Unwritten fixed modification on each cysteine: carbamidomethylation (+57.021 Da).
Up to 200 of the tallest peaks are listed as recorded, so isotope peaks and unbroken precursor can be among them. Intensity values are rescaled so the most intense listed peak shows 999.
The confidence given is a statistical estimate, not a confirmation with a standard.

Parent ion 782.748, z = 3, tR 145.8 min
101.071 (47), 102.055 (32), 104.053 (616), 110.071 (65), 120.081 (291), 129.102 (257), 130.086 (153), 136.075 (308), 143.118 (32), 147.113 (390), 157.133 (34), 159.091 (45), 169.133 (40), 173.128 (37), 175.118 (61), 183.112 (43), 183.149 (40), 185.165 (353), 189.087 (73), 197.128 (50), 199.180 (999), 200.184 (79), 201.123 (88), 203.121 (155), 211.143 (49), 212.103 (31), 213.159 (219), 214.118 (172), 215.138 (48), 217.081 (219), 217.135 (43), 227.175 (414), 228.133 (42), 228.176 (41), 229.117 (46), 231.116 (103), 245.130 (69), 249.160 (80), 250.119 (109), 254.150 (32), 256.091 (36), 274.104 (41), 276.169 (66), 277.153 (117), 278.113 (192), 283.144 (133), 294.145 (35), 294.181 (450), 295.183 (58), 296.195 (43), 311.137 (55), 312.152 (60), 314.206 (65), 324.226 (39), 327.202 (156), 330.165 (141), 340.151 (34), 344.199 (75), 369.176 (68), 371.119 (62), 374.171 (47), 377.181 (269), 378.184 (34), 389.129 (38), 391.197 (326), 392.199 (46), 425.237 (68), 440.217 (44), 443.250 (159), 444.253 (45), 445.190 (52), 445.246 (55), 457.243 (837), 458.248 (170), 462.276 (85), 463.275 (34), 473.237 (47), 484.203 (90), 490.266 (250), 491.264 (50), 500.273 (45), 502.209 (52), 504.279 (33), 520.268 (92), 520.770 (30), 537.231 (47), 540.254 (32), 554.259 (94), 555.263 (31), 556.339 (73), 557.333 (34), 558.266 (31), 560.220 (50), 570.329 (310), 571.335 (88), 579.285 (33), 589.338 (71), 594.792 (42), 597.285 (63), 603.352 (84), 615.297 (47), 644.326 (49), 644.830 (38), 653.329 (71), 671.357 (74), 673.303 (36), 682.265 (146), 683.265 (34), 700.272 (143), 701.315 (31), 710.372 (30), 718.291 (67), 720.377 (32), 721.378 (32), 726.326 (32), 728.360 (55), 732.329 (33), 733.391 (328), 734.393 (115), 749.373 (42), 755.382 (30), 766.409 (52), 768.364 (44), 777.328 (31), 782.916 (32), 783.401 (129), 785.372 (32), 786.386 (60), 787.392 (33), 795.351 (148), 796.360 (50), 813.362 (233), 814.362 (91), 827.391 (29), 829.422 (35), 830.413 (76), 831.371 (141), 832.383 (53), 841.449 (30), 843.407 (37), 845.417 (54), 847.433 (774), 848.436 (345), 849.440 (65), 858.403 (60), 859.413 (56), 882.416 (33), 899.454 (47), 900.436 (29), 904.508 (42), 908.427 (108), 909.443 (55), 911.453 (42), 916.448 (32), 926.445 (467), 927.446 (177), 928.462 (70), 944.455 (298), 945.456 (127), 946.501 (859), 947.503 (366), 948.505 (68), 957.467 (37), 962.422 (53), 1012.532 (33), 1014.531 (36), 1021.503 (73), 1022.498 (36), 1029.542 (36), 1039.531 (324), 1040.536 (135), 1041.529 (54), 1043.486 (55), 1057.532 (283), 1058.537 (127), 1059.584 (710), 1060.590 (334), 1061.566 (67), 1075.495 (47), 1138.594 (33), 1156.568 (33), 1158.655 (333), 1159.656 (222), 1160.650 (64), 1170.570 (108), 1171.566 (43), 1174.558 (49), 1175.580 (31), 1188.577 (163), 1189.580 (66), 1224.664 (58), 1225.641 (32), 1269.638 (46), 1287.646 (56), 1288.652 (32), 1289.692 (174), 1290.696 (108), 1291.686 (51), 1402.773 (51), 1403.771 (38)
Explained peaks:
ion	m/z
a2	199.180
y7	946.501
y3	457.243
y6	847.433
y8	1059.584
M immonium	104.053
b9-H2O	926.445
y2	294.181
b2	227.175
y1	147.113
y7 iso1	947.503
internal VL-CO	185.165
y6 iso1	848.436
y8 iso1	1060.590
y9	1158.655
y5	733.391
internal NYI	391.197
b10-H2O	1039.531
y4	570.329
Y immonium	136.075
b9	944.455
F immonium	120.081
b10	1057.532
internal VNY	377.181
y1-H2O	129.102
internal LVNY	490.266
y9 iso1	1159.656
internal SE	217.081
internal VL	213.159
internal NY	278.113
b9-H2O iso1	927.446
y10	1289.692
internal VN	214.118
y3 iso1	458.248
b11	1188.577
b4	443.250
internal LVN	327.202
internal MV-CO	203.121
y1-NH3	130.086
internal ISE	330.165
b10-H2O iso1	1040.536
internal YF-CO	283.144
b9 iso1	945.456
b10 iso1	1058.537
y2-NH3	277.153
y5 iso1	734.393
internal NY-CO	250.119
b11-H2O	1170.570
y10 iso1	1290.696
internal MV	231.116
internal NYIY	554.259
internal IS	201.123
y4 iso1	571.335
a2 iso1	200.184
y6-NH3	830.413
internal LMV	344.199
b6	671.357
internal SE-CO	189.087
internal LM	245.130
b4-H2O	425.237
y7 iso2	948.505
b11 iso1	1189.580
y2-H2O	276.169
y6 iso2	849.440
b3	314.206
y9 iso2	1160.650
internal ISE-H2O	312.152
b7	786.386
y2 iso1	295.183
b12	1287.646
internal TLMV	445.246
internal YF	311.137
internal SELD	445.190
y11	1402.773
internal TL-H2O	197.128
internal TL	215.138
b12-H2O	1269.638
internal LD	229.117
internal NYI iso1	392.199
b4 iso1	444.253
y3-NH3	440.217
internal LM-CO	217.135
b3-H2O	296.195
b11-H2O iso1	1171.566
internal IS-H2O	183.112
b2 iso1	228.176
internal DGT	274.104
internal DDGT	389.129
y11 iso1	1403.771
b8	843.407
internal IS-CO	173.128
a10	1029.542
internal DGT-H2O	256.091
internal VNY iso1	378.184
b7 iso1	787.392
E immonium	102.055
b12 iso1	1288.652
internal NYIY iso1	555.263
Matches:
#1 LISELDDGTLMVLVNYIYFK - very strong, 99%
Explained intensity: 76%; Cleavages seen: 17 of 19; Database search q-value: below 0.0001; Protein: Serine (or cysteine) peptidase inhibitor, clade A, member 3K (Serpina3k, A0A0R4J0I1); Residues: 194-213; Taxon: Mus musculus; Order not shown by the fragments: L5-D6

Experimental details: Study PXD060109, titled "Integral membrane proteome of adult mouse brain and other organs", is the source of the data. Species sampled: Mus musculus. Sample conditions: genotype: wild type; material: lung; extract: integral membrane fraction (carbonate-extracted); time: adult. The digestion used trypsin.